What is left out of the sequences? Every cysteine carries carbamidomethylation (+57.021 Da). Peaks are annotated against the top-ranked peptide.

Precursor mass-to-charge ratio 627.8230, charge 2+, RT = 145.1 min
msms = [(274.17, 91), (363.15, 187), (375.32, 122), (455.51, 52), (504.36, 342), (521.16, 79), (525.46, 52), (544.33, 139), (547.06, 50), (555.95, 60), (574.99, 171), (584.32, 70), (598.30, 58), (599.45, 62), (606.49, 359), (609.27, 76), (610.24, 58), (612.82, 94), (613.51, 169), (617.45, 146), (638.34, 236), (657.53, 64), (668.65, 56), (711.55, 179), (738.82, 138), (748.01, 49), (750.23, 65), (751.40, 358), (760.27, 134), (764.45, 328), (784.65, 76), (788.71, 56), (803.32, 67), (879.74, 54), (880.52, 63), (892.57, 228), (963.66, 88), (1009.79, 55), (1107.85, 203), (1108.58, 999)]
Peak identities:
- y3 +EVK, 375.32
- y4 +E, 504.36
- y5 +L, 617.45
- y6 +F, 764.45
- y7 +Q, 892.57
- y8 +A, 963.66
- y9++ +F, 555.95
- b3 +(carb)-TFA, 363.15
- b5 +QF, 638.34
- b6 +L, 751.40
- b7 +E, 880.52
- b9 +EV, 1108.58
- y5-H2O, 599.45
- b2-H2O, 274.17
Putative peptide: (carb)-TFAQFLEEVK (probable, 90%)
Modifications: carbamylation on the N-terminus
Molecular formula: C58H87N13O18
Theoretical neutral mass: 1253.6292 Da
Mass error: +1.8 ppm
Source protein: Surfactin synthase subunit 2 (srfAB, Q04747)
Location: 1344-1353

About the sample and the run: Material from Bacillus subtilis subsp. subtilis str. 168 was analysed. Sample details: strain: 168 trp+; material: cells; extract: Lys-C digest; method: LTQ Orbitrap Elite, CID. Fragmentation | CID. MS2 resolution: low (0.5 m/z tolerance).